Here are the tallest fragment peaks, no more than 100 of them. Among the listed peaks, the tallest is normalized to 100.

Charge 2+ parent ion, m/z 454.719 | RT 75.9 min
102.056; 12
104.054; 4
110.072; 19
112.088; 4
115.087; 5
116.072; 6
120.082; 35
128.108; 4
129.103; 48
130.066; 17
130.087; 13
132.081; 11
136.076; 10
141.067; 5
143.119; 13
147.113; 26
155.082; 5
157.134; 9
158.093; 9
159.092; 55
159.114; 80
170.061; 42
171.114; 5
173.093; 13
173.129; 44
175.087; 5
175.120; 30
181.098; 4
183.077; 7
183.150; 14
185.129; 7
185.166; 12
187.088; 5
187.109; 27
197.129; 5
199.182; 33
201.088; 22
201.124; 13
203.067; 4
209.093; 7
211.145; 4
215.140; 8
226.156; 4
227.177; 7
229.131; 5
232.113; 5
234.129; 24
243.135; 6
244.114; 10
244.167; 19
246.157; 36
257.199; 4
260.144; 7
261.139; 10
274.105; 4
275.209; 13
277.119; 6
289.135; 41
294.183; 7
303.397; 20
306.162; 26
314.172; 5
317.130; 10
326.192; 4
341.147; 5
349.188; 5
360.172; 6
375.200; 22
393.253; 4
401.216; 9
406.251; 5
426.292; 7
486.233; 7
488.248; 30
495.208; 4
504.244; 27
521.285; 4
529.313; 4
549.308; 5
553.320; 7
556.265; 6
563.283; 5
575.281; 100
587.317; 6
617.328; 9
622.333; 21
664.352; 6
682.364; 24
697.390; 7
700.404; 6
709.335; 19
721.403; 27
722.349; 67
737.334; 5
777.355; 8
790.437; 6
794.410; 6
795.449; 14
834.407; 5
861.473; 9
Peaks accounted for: 102.056 (immonium E); 112.088 (immonium R-NH3); 120.082 (immonium F); 158.093 (y1-NH3); 159.092 (immonium W); 175.120 (y1); 229.131 (y2-NH3); 244.114 (y4-NH3++); 246.157 (y2); 306.162 (a2); 375.200 (y3); 486.233 (y4-H2O); 504.244 (y4); 575.281 (y5); 722.349 (y6)
Peptide call: WFAEEAR, confident
Formula: C42H57N11O12 | Share of listed intensity explained: 30% | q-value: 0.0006

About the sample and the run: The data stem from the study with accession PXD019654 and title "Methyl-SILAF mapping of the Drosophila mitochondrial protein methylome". Sample source (organism): Drosophila melanogaster. Digestion was done with trypsin. The fragmentation method was HCD.